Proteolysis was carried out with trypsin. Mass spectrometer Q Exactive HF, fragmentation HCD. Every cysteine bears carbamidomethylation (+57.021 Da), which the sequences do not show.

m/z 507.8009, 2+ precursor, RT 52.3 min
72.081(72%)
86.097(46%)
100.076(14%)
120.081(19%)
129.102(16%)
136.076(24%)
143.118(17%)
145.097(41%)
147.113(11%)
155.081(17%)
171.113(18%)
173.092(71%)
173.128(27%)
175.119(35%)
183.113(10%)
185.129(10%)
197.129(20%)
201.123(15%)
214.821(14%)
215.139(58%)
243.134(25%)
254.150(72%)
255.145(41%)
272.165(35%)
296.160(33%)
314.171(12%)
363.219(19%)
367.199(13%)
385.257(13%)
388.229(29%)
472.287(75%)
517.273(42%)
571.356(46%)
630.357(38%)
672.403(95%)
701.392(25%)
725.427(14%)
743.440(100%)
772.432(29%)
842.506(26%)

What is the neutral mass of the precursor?
From (m/z − 1.00728) × 2 we get 1013.587 Da.

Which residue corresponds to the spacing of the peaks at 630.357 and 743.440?
Taking the difference yields 113.083, in agreement with leucine or isoleucine (L/I), residue mass 113.084.

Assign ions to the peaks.
86.097 -> immonium L/I; 143.118 -> a2; 145.097 -> internal TA-CO; 155.081 -> internal TA-H2O; 171.113 -> b2; 173.092 -> internal TA; 173.128 -> internal LS-CO; 175.119 -> y1; 183.113 -> internal LS-H2O; 185.129 -> internal AL; 197.129 -> internal LT-H2O; 201.123 -> internal LS; 215.139 -> internal LT; 254.150 -> b3-H2O; 255.145 -> y2-NH3; 272.165 -> b3; 363.219 -> y7-H2O^2; 385.257 -> y3; 472.287 -> y4; 630.357 -> b7; 672.403 -> y6; 725.427 -> b8-H2O; 743.440 -> b8

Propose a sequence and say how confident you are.
GLTALSSLPR - very high
Another precursor seems to contribute: ELAALEAAAR, 2+, precursor 507.78. Ions: 243.134 -> b2; 314.171 -> b3; 388.229 -> y4; 517.273 -> y5; 701.392 -> y7; 772.432 -> y8